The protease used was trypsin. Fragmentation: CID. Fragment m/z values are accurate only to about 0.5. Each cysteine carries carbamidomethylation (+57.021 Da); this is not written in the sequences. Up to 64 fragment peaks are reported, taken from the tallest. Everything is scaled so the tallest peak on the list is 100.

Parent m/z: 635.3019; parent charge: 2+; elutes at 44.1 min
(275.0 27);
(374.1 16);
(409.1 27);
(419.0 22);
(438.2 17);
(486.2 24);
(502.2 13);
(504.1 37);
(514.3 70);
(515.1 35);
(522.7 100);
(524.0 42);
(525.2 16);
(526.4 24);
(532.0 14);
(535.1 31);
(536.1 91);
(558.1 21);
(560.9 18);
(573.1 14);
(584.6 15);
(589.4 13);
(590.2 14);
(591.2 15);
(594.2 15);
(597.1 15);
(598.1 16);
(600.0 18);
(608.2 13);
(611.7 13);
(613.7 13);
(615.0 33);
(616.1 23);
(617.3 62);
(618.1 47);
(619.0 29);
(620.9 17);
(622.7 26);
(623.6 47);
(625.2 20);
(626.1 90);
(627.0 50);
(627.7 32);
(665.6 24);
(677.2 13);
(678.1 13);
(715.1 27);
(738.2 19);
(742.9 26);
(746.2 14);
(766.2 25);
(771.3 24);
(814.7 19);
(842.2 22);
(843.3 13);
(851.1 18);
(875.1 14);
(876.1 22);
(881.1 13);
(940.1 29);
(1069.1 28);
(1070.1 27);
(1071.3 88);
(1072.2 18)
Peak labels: 409.1 = y3 +FSR, 524.0 = y4 +D, 766.2 = y6 +EL, 940.1 = y8 +SS, 1069.1 = y9 +E, 535.1 = y9²⁺, 504.1 = b5, 746.2 = b7 +EL, 615.0 = b6-H2O, 626.1 = p-H2O²⁺, 525.2 = y4+i
Candidate peptides: {"SIESSELDFSR": "secure, 98%"}
Mods: none
Calculated monoisotopic mass: 1268.5885 Da
Matched intensity: 21%
Cleavages seen: 5 of 10
Order taken from the database: S1-I2, E6-L7, F9-R11